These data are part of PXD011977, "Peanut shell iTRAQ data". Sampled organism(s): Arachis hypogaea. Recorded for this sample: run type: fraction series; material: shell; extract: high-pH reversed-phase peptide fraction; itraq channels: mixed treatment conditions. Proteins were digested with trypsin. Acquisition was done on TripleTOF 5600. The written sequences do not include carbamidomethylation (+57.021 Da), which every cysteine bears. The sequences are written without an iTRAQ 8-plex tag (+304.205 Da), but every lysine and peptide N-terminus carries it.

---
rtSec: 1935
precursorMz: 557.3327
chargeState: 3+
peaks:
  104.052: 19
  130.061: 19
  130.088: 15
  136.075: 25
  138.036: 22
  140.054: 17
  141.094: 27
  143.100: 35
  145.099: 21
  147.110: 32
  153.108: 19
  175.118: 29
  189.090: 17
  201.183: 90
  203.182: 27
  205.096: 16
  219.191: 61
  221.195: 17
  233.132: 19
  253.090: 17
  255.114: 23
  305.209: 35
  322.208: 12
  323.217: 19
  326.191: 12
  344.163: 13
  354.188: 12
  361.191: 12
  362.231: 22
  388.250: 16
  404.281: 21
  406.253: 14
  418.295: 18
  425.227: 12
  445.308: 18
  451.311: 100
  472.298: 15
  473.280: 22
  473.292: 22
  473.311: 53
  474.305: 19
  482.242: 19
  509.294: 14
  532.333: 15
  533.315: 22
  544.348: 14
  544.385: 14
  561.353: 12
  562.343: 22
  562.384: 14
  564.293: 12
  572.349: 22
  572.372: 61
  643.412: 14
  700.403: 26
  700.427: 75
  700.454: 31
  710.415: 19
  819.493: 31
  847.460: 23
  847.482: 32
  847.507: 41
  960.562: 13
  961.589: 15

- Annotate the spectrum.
  451.311	y1+ +K
710.415	y3+ +MQ
473.311	b2+ +PA
572.372	b3+ +V
643.412	b4+ +A
700.427	b5+ +G
847.507	b6+ +F
562.343	y2-NH3+
445.308	a2+
544.385	a3+
104.052	imm M

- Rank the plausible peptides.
  PAVAGFLMQK
P(correct): 99%
Other contenders: none in contention

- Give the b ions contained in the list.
  b2, b3, b4, b5 and b6.

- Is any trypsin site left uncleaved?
  No missed sites.

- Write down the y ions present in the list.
  y1 and y3.